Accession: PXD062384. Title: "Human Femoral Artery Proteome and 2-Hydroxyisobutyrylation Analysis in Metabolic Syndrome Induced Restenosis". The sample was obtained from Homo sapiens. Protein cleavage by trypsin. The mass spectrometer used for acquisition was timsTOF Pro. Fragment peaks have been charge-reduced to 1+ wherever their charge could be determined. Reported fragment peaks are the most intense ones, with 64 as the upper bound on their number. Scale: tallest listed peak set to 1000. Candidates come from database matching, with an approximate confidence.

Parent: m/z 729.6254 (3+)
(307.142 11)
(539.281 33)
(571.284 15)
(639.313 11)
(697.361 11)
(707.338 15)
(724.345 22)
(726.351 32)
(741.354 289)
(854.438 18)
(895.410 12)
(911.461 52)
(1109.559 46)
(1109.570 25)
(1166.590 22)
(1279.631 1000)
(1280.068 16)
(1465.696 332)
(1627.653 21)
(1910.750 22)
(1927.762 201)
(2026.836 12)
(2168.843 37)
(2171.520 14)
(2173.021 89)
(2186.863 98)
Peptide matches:
  C[Carbamidomethyl]VN[Deamidated]GQC[Carbamidomethyl]VC[Carbamidomethyl]HEGFMGKDC[Carbamidomethyl]K	50%
Precursor neutral mass: 2185.854 Da
Annotation:
- y2, 307.142
- y13, 1627.653
- y16, 1927.762
- y17, 2026.836
- y16-NH3, 1910.750
- p, 2186.863